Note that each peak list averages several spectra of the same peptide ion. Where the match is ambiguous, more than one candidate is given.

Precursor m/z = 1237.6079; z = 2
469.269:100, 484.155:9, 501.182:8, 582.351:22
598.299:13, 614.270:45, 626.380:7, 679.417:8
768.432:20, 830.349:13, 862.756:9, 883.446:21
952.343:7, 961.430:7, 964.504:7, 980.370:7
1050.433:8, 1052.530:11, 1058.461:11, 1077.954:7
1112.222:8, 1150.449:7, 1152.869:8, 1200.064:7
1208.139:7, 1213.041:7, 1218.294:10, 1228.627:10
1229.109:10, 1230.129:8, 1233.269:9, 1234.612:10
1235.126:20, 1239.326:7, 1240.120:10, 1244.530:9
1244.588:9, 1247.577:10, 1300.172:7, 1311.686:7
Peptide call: NEEQLTDGYLDTIVDWIPGAPK (very likely)
Calculated mass: 2473.2013 Da; Explained intensity: 54%; Backbone bonds with an ion: 9 of 21; Residues whose order the peaks leave open: N1-Q4, T6-D7, G8-Y9, D11-V14, P18-K22
Peak identities: 469.269: y5, 484.155: b4-NH3, 501.182: b4, 582.351: y6, 614.270: b5, 768.432: y7, 830.349: b7, 883.446: y8, 964.504: y9-H2O, 1050.433: b9, 1228.627: p-H2O^2+, 1229.109: p-NH3^2+, 1311.686: y12

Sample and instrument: The sample was obtained from Zea mays. Fragmented using CID.